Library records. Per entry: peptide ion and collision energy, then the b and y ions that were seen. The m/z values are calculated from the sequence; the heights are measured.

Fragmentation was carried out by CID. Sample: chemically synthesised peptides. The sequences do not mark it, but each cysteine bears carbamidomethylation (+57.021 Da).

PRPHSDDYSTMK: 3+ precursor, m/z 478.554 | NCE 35
x=968.422 ab=2 annotation=b8
x=946.382 ab=23 annotation=y8
x=859.350 ab=24 annotation=y7
x=805.359 ab=3 annotation=b7
x=744.323 ab=48 annotation=y6
x=690.332 ab=2 annotation=b6
x=668.801 ab=3 annotation=y11++
x=644.275 ab=36 annotation=b11++
x=629.296 ab=44 annotation=y5
x=590.751 ab=22 annotation=y10++
x=578.755 ab=50 annotation=b10++
x=575.305 ab=5 annotation=b5
x=542.224 ab=6 annotation=y9++
x=528.231 ab=9 annotation=b9++
x=488.273 ab=43 annotation=b4
x=484.715 ab=13 annotation=b8++
x=466.233 ab=100 annotation=y4
x=430.179 ab=2 annotation=y7++
x=403.183 ab=63 annotation=b7++
x=379.201 ab=6 annotation=y3
x=372.665 ab=22 annotation=y6++
x=345.670 ab=49 annotation=b6++
x=315.152 ab=1 annotation=y5++
x=288.156 ab=24 annotation=b5++
x=278.153 ab=8 annotation=y2
x=254.161 ab=30 annotation=b2
x=244.640 ab=43 annotation=b4++
x=147.113 ab=12 annotation=y1

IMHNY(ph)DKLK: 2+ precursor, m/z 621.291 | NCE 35
x=1095.469 ab=4 annotation=b8
x=997.450 ab=8 annotation=y7
x=982.385 ab=4 annotation=b7
x=860.391 ab=21 annotation=y6
x=854.290 ab=6 annotation=b6
x=746.348 ab=8 annotation=y5
x=739.263 ab=3 annotation=b5
x=564.749 ab=24 annotation=y8++
x=548.238 ab=2 annotation=b8++
x=503.319 ab=2 annotation=y4
x=499.229 ab=100 annotation=y7++
x=496.234 ab=3 annotation=b4
x=491.696 ab=2 annotation=b7++
x=388.292 ab=4 annotation=y3
x=382.191 ab=7 annotation=b3
x=370.135 ab=1 annotation=b5++
x=260.197 ab=2 annotation=y2
x=252.163 ab=1 annotation=y4++
x=245.132 ab=1 annotation=b2

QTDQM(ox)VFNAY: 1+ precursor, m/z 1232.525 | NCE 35
x=1051.451 ab=100 annotation=b9
x=980.414 ab=11 annotation=b8
x=888.392 ab=4 annotation=y7
x=866.371 ab=11 annotation=b7
x=760.333 ab=1 annotation=y6
x=719.303 ab=9 annotation=b6
x=620.234 ab=4 annotation=b5
x=613.298 ab=1 annotation=y5

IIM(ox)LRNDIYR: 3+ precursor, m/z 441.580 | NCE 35
x=680.336 ab=1 annotation=y5
x=605.324 ab=29 annotation=y9++
x=548.782 ab=100 annotation=y8++
x=475.264 ab=10 annotation=y7++
x=451.266 ab=1 annotation=y3
x=418.722 ab=2 annotation=y6++
x=374.211 ab=2 annotation=b3
x=338.182 ab=2 annotation=y2
x=322.202 ab=2 annotation=b5++
x=227.175 ab=6 annotation=b2

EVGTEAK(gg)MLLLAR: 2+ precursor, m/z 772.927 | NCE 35
x=1415.804 ab=1 annotation=y12
x=1370.735 ab=10 annotation=b12
x=1316.735 ab=8 annotation=y11
x=1299.698 ab=12 annotation=b11
x=1259.714 ab=2 annotation=y10
x=1186.614 ab=19 annotation=b10
x=1158.666 ab=18 annotation=y9
x=1073.530 ab=13 annotation=b9
x=1029.624 ab=44 annotation=y8
x=960.445 ab=8 annotation=b8
x=958.587 ab=42 annotation=y7
x=829.405 ab=12 annotation=b7
x=716.449 ab=100 annotation=y6
x=708.406 ab=13 annotation=y12++
x=685.871 ab=2 annotation=b12++
x=658.871 ab=62 annotation=y11++
x=650.352 ab=17 annotation=b11++
x=630.361 ab=15 annotation=y10++
x=593.810 ab=2 annotation=b10++
x=587.267 ab=3 annotation=b6
x=585.408 ab=33 annotation=y5
x=579.837 ab=4 annotation=y9++
x=537.268 ab=2 annotation=b9++
x=516.230 ab=4 annotation=b5
x=515.315 ab=5 annotation=y8++
x=480.726 ab=3 annotation=b8++
x=479.797 ab=14 annotation=y7++
x=472.324 ab=53 annotation=y4
x=387.187 ab=2 annotation=b4
x=359.240 ab=46 annotation=y3
x=286.140 ab=1 annotation=b3
x=246.156 ab=16 annotation=y2
x=229.118 ab=1 annotation=b2

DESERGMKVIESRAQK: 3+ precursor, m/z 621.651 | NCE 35
x=1274.604 ab=1 annotation=b11
x=1032.478 ab=9 annotation=b9
x=933.409 ab=38 annotation=b8
x=930.537 ab=20 annotation=y8
x=874.460 ab=2 annotation=y15++
x=858.920 ab=72 annotation=b15++
x=831.468 ab=75 annotation=y7
x=809.938 ab=20 annotation=y14++
x=805.315 ab=38 annotation=b7
x=794.891 ab=11 annotation=b14++
x=766.422 ab=7 annotation=y13++
x=759.372 ab=15 annotation=b13++
x=718.384 ab=68 annotation=y6
x=701.901 ab=25 annotation=y12++
x=681.322 ab=5 annotation=b12++
x=674.274 ab=7 annotation=b6
x=637.806 ab=11 annotation=b11++
x=595.340 ab=20 annotation=y10++
x=589.342 ab=100 annotation=y5
x=573.285 ab=60 annotation=b10++
x=529.819 ab=11 annotation=y9++
x=516.743 ab=59 annotation=b9++
x=502.310 ab=21 annotation=y4
x=467.208 ab=5 annotation=b8++
x=465.772 ab=27 annotation=y8++
x=461.151 ab=10 annotation=b4
x=416.238 ab=11 annotation=y7++
x=403.161 ab=1 annotation=b7++
x=359.696 ab=2 annotation=y6++
x=346.208 ab=5 annotation=y3
x=332.109 ab=2 annotation=b3
x=295.174 ab=4 annotation=y5++
x=275.171 ab=2 annotation=y2
x=245.077 ab=10 annotation=b2

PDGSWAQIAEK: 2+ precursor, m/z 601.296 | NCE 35
x=1104.532 ab=42 annotation=y10
x=1055.479 ab=19 annotation=b10
x=989.505 ab=93 annotation=y9
x=932.484 ab=18 annotation=y8
x=926.437 ab=15 annotation=b9
x=855.400 ab=23 annotation=b8
x=845.452 ab=82 annotation=y7
x=742.315 ab=18 annotation=b7
x=659.372 ab=100 annotation=y6
x=614.257 ab=6 annotation=b6
x=588.335 ab=35 annotation=y5
x=552.770 ab=5 annotation=y10++
x=543.220 ab=16 annotation=b5
x=495.256 ab=2 annotation=y9++
x=466.745 ab=1 annotation=y8++
x=460.277 ab=36 annotation=y4
x=423.229 ab=3 annotation=y7++
x=357.140 ab=17 annotation=b4
x=347.193 ab=46 annotation=y3
x=294.671 ab=2 annotation=y5++
x=276.155 ab=12 annotation=y2
x=270.108 ab=21 annotation=b3
x=213.087 ab=27 annotation=b2

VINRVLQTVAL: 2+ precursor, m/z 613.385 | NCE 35
x=1094.668 ab=2 annotation=b10
x=1023.631 ab=27 annotation=b9
x=1013.610 ab=3 annotation=y9
x=924.562 ab=8 annotation=b8
x=823.515 ab=12 annotation=b7
x=695.456 ab=7 annotation=b6
x=644.398 ab=1 annotation=y6
x=582.372 ab=5 annotation=b5
x=563.851 ab=4 annotation=y10++
x=547.838 ab=100 annotation=b10++
x=531.314 ab=5 annotation=y5
x=512.319 ab=79 annotation=b9++
x=507.309 ab=2 annotation=y9++
x=483.304 ab=4 annotation=b4
x=462.785 ab=14 annotation=b8++
x=412.261 ab=2 annotation=b7++
x=403.255 ab=4 annotation=y4
x=302.207 ab=1 annotation=y3
x=203.139 ab=6 annotation=y2

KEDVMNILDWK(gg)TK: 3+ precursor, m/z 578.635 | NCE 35
x=1244.598 ab=2 annotation=b10
x=1058.519 ab=8 annotation=b9
x=1017.573 ab=2 annotation=y7
x=943.492 ab=9 annotation=b8
x=904.489 ab=40 annotation=y6
x=830.408 ab=64 annotation=b7
x=803.401 ab=20 annotation=y12++
x=794.395 ab=14 annotation=b12++
x=791.405 ab=100 annotation=y5
x=743.872 ab=12 annotation=b11++
x=738.879 ab=2 annotation=y11++
x=717.324 ab=51 annotation=b6
x=681.366 ab=2 annotation=y10++
x=676.378 ab=36 annotation=y4
x=631.832 ab=1 annotation=y9++
x=622.803 ab=4 annotation=b10++
x=603.281 ab=9 annotation=b5
x=566.311 ab=8 annotation=y8++
x=529.763 ab=9 annotation=b9++
x=509.290 ab=7 annotation=y7++
x=490.298 ab=21 annotation=y3
x=472.240 ab=21 annotation=b4
x=452.748 ab=22 annotation=y6++
x=415.707 ab=25 annotation=b7++
x=396.206 ab=11 annotation=y5++
x=373.172 ab=2 annotation=b3
x=359.165 ab=7 annotation=b6++
x=338.692 ab=12 annotation=y4++
x=302.144 ab=2 annotation=b5++
x=258.145 ab=1 annotation=b2
x=248.160 ab=10 annotation=y2
x=245.653 ab=2 annotation=y3++